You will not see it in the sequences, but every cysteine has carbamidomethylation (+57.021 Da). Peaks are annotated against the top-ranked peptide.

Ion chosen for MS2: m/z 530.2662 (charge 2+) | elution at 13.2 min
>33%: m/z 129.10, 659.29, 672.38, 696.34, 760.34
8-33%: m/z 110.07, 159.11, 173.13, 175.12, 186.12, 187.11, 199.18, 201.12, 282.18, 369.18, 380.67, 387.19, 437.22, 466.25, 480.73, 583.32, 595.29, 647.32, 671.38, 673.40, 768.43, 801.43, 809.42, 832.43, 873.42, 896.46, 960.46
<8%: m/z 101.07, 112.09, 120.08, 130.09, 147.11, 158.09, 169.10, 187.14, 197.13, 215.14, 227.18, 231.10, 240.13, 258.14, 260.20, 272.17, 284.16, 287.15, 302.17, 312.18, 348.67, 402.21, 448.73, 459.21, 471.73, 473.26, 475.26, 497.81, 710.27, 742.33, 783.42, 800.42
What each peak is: 760.34 [y6]; 696.34 [y6-CH4SO]; 659.29 [y5]; 380.67 [y6²⁺]; 175.12 [y1]; 173.13 [internal SI-CO]; 873.42 [y7]; 187.11 [b2]; 595.29 [y5-CH4SO]; 110.07 [immonium H]; 809.42 [y7-CH4SO]; 960.46 [y8]; 896.46 [y8-CH4SO]; 480.73 [y8²⁺]; 159.11 [a2]; 466.25 [y4-CH4SO]; 437.22 [y7²⁺]; 282.18 [b3-H2O]; 201.12 [internal SI]; 312.18 [y2]; 459.21 [y3]; 215.14 [internal IT]; 471.73 [y8-H2O²⁺]; 448.73 [y8-CH4SO²⁺]; 158.09 [y1-NH3]; 302.17 [internal SIT]; 187.14 [internal IT-CO]; 742.33 [y6-H2O]; 169.10 [b2-H2O]; 348.67 [y6-CH4SO²⁺]; 197.13 [internal IT-H2O]; 284.16 [internal SIT-H2O]; 231.10 [internal TE]; 112.09 [immonium R-NH3]
Peptide call: VSITEAM[Oxidation]HR
Match confidence: 99%
Lower-ranked matches: none close
Modifications: oxidation on M7
Theoretical neutral mass: 1058.5179 Da
Bond coverage: 7 of 8
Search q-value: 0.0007
Protein match: Plectin (PLEC, Q15149)
Location: 4429-4437
Organism: Homo sapiens
Neutral mass: 1058.518 Da
Order not fixed by the main ion series: E5-A6

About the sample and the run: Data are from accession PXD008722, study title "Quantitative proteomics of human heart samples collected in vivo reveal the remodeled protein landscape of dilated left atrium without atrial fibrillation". Organism of origin: Homo sapiens. The sample was digested using trypsin. Mass spectrometer: Q Exactive. Fragmentation method: HCD.